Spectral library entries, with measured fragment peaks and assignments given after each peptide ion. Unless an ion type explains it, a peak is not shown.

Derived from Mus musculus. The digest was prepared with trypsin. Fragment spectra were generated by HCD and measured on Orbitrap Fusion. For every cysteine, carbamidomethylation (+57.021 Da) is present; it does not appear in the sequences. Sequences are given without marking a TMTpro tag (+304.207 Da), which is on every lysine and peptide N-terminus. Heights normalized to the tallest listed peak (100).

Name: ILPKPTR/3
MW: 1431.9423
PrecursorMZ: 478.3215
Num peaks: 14
158.0925 19 y1-NH3+
175.1190 74 y1+
305.2148 100 cleaved tag
356.1931 40 y3-NH3+
373.2192 32 y3+
390.3041 34 a1+
418.2994 83 b1+
451.7926 23 y5++
508.3348 23 y6++
530.8730 73 b4++
531.3828 71 b2+
885.5438 21 y5-NH3+
902.5757 68 y5+
1015.6580 47 y6+
Probability: 95%